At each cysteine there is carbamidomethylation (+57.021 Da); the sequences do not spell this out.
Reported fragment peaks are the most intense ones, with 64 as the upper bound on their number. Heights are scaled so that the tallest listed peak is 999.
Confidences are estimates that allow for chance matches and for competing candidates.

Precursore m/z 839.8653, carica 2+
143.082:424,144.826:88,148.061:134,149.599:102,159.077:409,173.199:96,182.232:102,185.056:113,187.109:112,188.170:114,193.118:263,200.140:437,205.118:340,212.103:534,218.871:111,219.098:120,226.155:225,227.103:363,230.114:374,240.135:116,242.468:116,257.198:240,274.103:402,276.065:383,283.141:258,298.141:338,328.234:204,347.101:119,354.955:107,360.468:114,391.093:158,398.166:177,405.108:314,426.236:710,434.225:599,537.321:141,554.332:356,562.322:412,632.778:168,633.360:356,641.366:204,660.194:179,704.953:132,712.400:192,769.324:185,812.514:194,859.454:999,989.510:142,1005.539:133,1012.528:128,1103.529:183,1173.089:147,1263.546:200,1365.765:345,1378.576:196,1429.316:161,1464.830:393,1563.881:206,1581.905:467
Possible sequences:
#1 AASADCDEPEAKKSAE | 99%
Mods: only the fixed ones; Monoisotopic mass: 1677.7152 Da; Share of listed intensity explained: 52%; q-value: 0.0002; Protein match: Acidic leucine-rich nuclear phosphoprotein 32-related protein 2 (T19H12.2, O01615); Location: 210-225; Observed mass: 1677.716 Da; Cleavage: one end was not made by the enzyme
Peak annotations: 143.082 [b2], 148.061 [y1], 212.103 [b3-H2O], 219.098 [y2], 230.114 [b3], 274.103 [internal SAD], 283.141 [b4-H2O], 298.141 [internal PEA], 328.234 [internal AKK], 347.101 [internal ADC], 391.093 [internal DCD], 398.166 [b5-H2O], 405.108 [internal CDE], 426.236 [internal PEAK], 434.225 [y4], 554.332 [internal PEAKK], 562.322 [y5], 633.360 [y6], 641.366 [internal PEAKKS], 859.454 [y8], 1103.529 [y10], 1263.546 [y11], 1378.576 [y12]

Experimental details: Derived from Caenorhabditis elegans. Recorded for this sample: strain: syp-4::ha(ie29); gfp::cosa-1(meIs8); genotype: HA-tagged SYP-4, GFP-tagged COSA-1; material: meiotic nuclei from germline; time: young adult (48 hours after L1); medium: peptone-enriched nematode growth medium with E. coli OP50; treatment: bait: anti-HA antibody (SYP-4::HA); extract: anti-HA immunoprecipitation, in-gel digestion. Proteins were subjected to digestion with chymotrypsin.